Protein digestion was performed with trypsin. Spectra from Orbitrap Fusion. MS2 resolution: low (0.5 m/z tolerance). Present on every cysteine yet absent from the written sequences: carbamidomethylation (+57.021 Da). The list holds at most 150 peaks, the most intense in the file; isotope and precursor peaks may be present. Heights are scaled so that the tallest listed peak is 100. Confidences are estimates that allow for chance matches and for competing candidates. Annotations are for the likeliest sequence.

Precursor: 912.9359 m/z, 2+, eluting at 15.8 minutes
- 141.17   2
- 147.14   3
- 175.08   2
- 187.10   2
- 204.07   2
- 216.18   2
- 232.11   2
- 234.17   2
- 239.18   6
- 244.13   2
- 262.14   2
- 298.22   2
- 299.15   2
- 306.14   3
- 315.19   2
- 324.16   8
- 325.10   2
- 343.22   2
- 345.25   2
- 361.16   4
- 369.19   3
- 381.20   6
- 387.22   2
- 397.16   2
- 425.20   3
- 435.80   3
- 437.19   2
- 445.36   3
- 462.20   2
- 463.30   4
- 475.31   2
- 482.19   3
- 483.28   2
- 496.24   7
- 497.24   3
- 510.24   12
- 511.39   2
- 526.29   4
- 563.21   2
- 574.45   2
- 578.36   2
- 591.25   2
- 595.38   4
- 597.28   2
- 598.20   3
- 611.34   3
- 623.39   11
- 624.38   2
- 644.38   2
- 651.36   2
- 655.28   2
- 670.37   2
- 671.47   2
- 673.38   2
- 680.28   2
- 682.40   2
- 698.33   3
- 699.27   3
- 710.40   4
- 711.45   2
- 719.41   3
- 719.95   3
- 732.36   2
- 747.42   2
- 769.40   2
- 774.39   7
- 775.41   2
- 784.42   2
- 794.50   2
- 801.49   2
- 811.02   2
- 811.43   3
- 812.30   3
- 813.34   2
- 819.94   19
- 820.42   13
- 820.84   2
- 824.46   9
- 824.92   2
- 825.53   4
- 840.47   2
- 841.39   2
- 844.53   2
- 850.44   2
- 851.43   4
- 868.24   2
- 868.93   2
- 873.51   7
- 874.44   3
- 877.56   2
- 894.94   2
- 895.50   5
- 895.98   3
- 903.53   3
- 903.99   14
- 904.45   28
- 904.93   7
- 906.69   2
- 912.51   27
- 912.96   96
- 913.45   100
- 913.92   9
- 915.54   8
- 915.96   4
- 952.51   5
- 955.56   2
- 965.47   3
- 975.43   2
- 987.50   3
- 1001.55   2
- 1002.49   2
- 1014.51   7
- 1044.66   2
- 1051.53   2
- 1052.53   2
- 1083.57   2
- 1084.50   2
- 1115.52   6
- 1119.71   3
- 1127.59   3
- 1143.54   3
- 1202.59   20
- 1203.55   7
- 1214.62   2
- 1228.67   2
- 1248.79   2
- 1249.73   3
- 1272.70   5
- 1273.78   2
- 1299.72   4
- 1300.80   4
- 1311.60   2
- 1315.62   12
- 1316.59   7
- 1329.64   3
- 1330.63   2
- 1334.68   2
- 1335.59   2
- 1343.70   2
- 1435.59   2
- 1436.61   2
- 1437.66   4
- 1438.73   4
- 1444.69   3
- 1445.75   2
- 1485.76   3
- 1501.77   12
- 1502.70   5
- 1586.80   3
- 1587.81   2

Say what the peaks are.
- prec-H2O++, 903.99
- b8-H2O, 820.42
- b2, 239.18
- y12, 1272.70
- b13, 1299.72
- b13 M+1, 1300.80
- y4, 526.29
- y15, 1586.80
- y11, 1143.54
- y9, 987.50
- b11, 1127.59
- y6, 698.33
- y14, 1485.76
- y12 M+1, 1273.78
- y1, 175.08
- y8, 840.47
- b6, 682.40
- y7, 769.40
- y6-H2O, 680.28
- y15 M+1, 1587.81
- b4-NH3, 437.19

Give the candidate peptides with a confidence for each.
THTNVEGVFAAGDVHDR
Match probability: 98%

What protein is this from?
Thioredoxin reductase (Nmar_0672, A9A479), residues 287 to 303.

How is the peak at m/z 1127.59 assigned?
The identity of the m/z 1127.59 peak is b11: the first 11 residues (THTNVEGVFAA), charge 1+.

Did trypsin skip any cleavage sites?
The peptide contains none.

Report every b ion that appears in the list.
b2, b6, b11 and b13.